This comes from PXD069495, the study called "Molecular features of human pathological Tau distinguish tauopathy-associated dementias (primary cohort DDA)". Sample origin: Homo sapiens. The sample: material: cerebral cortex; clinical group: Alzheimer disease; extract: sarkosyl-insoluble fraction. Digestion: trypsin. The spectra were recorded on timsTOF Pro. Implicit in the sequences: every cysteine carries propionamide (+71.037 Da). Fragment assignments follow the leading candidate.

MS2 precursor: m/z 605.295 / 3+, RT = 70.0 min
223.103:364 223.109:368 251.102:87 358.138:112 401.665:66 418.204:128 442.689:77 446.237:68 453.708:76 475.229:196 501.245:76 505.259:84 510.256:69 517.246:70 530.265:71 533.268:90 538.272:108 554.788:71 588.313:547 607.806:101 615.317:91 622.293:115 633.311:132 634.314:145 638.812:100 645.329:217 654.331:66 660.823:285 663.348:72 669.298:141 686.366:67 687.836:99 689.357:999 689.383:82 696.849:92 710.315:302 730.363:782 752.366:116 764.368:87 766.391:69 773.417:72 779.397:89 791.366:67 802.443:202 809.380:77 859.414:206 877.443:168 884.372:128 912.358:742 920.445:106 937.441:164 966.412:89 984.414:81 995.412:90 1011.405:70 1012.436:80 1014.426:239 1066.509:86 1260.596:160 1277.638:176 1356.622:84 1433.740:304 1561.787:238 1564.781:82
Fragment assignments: 505.259 is y(4), 633.311 is y(5), 730.363 is y(6), 877.443 is y(7), 501.245 is y(12)(3+), 710.315 is b(6), 809.380 is b(7), 937.441 is b(8), 791.366 is b(7)-H2O, 1066.509 is b(9)-H2O
Peptide candidates:
1) QPSSYFVQFPQAMQR, probability 90%
Mods: none
Molecular formula: C82H120N22O23S
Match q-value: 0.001
Protein's organism: Homo sapiens